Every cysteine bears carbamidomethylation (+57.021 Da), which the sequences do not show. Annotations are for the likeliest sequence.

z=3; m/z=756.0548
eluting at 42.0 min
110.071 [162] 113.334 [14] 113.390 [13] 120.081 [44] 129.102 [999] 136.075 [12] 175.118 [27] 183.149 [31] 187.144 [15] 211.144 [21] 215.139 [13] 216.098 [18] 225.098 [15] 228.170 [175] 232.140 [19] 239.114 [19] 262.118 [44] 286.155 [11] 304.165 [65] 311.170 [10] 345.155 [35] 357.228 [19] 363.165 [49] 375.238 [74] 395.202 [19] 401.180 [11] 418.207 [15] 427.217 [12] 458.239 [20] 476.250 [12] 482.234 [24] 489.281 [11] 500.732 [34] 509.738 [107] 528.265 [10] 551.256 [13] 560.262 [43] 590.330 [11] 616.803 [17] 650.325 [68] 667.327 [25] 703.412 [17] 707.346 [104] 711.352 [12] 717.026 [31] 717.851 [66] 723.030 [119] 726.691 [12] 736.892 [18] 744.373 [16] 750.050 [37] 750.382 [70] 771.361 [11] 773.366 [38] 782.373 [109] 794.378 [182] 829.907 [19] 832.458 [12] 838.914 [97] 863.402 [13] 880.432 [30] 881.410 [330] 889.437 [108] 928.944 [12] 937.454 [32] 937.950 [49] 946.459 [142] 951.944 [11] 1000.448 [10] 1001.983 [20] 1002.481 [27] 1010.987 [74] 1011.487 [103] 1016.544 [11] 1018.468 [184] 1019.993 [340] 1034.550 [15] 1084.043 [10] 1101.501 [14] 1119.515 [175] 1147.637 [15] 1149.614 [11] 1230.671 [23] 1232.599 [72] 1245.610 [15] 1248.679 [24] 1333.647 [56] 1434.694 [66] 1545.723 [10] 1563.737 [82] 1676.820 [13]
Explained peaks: 110.071 = imm H, 120.081 = imm F, 136.075 = imm Y, 175.118 = y1+, 187.144 = int. TI-CO, 211.144 = b2-NH3+, 215.139 = int. TI, 216.098 = int. NT, 225.098 = int. HS, 228.170 = b2+, 232.140 = y2+, 239.114 = int. TH, 262.118 = int. FN, 345.155 = int. FNT-H2O, 357.228 = b3-H2O+, 363.165 = int. FNT, 375.238 = b3+, 395.202 = y3+, 476.250 = int. FNTI, 482.234 = y4+, 489.281 = b4+, 500.732 = y10-H2O++, 509.738 = y10++, 551.256 = y11-H2O++, 560.262 = y11++, 590.330 = b5+, 616.803 = y12++, 650.325 = y6+, 667.327 = y13++, 703.412 = b6+, 707.346 = y7+, 717.851 = y14++, 723.030 = y20+++, 736.892 = b13++, 750.050 = prec-H2O+++, 750.382 = prec-NH3+++, 773.366 = y15-H2O++, 782.373 = y15++, 794.378 = y8+, 829.907 = y16-H2O++, 832.458 = b7+, 838.914 = y16++, 863.402 = y9-H2O+, 880.432 = y17-H2O++, 881.410 = y9+, 889.437 = y17++, 937.454 = y18-H2O++, 937.950 = y18-NH3++, 946.459 = y18++, 1010.987 = y19-H2O++, 1011.487 = y19-NH3++, 1016.544 = b9-H2O+, 1018.468 = y10+, 1019.993 = y19++, 1034.550 = b9+, 1084.043 = y20++, 1101.501 = y11-H2O+, 1119.515 = y11+, 1147.637 = b10+, 1230.671 = b11-H2O+, 1232.599 = y12+, 1248.679 = b11+, 1333.647 = y13+, 1434.694 = y14+, 1545.723 = y15-H2O+, 1563.737 = y15+, 1676.820 = y16+
Top hit: VKFNTIETTLTHSSGPASYGR (almost certain)
Modifications: none
Monoisotopic mass: 2265.1390 Da
Matched intensity: 74%
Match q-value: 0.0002
Precursor neutral mass: 2265.143 Da

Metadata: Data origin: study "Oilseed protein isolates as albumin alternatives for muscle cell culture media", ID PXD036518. The sample: organism: Brassica napus; material: rapeseed protein isolate; extract: alkaline extraction, acid precipitation, soluble at pH 7.2, ultrafiltration 3 kDa. Proteolysis: trypsin. The instrument was Orbitrap Exploris 480, and the fragmentation method was HCD.